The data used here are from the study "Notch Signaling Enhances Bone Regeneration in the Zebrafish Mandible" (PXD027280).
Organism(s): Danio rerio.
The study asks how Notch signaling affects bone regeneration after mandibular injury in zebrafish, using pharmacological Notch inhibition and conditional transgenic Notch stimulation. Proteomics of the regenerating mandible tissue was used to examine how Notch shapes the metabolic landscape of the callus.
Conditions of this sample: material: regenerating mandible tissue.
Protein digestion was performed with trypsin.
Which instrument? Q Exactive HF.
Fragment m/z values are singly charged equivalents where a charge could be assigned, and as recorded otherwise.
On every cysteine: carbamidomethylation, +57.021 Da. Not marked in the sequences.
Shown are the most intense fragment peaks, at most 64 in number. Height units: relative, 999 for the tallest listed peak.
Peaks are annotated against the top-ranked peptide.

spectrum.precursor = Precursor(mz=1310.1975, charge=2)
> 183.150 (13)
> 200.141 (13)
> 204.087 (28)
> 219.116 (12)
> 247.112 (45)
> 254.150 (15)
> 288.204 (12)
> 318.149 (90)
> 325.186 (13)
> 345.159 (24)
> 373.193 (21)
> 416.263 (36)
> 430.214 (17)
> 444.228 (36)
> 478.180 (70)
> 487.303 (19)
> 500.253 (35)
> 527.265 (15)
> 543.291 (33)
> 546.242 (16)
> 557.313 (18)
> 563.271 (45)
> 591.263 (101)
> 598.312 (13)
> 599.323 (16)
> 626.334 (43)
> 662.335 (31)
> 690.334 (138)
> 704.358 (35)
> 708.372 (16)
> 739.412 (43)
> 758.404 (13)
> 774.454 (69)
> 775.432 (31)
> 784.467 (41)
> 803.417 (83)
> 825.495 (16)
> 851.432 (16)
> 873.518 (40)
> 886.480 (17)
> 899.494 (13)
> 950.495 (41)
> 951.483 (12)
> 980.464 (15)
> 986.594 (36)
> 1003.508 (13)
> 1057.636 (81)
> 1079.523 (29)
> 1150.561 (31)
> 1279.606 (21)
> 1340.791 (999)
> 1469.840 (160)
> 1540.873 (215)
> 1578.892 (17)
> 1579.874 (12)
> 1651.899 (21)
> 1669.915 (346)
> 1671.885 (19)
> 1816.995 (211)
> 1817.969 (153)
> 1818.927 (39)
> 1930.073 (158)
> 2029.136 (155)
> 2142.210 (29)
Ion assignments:
219.116,a2
247.112,b2
254.150,b3-CH4SO
288.204,y2
318.149,b3
345.159,internal ACI
373.193,internal CIV
416.263,y4
444.228,internal VACI
478.180,b4
487.303,y5
527.265,b5-CH4SO
563.271,a5
591.263,b5
626.334,b6-CH4SO
662.335,a6
690.334,b6
774.454,y8
803.417,b7
873.518,y9
950.495,b8
986.594,y10
1057.636,y11
1079.523,b9
1150.561,b10
1279.606,b11
1340.791,y14
1469.840,y15
1540.873,y16
1651.899,y17-H2O
1669.915,y17
1816.995,y18
1930.073,y19
2029.136,y20
2142.210,y21
Peptide candidates:
#1 M[Oxidation]VACIVLFEAEPSVALVSSLAGALR (99%)
Modifications: oxidation on M1 | Precursor error: -0.3 ppm | Share of listed intensity explained: 83%